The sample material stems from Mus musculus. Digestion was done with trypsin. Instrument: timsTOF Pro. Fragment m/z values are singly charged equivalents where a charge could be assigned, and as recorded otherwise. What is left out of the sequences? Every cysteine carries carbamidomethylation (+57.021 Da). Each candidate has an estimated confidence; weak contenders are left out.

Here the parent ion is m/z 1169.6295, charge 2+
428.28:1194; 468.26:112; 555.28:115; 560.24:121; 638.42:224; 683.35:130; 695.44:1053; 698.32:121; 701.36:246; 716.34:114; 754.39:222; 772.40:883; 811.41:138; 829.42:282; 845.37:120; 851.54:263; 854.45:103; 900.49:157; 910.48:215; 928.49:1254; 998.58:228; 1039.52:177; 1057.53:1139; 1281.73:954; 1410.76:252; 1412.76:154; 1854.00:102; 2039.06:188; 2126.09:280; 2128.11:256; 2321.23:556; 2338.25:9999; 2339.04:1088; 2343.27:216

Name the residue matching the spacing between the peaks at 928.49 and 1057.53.
The distance between the peaks is 129.04, which fits the residue mass of glutamate (E), 129.04.

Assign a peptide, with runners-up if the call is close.
IVSWSQAGVEPSVM[Oxidation]GVGPIPAIK - very strong

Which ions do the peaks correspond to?
428.28	y4
468.26	b4-H2O
638.42	y6
683.35	b6-H2O
695.44	y7
701.36	b6
754.39	b7-H2O
772.40	b7
811.41	b8-H2O
829.42	b8
851.54	y9
900.49	a9
910.48	b9-H2O
928.49	b9
998.58	y10
1039.52	b10-H2O
1057.53	b10
1281.73	y13
1410.76	y14
2039.06	y20
2126.09	y21
2338.25	parent

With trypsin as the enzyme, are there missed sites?
No.

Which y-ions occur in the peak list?
y4, y6, y7, y9, y10, y13, y14, y20 and y21.

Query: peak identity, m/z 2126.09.
That's y21 at m/z 2126.09, in other words the last 21 residues (SWSQAGVEPSVMGVGPIPAIK), charge 1+.

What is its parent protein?
Acetyl-CoA acetyltransferase, cytosolic (Acat2, Q8CAY6), residues 280 to 302; number of other genes with the same peptide: 1.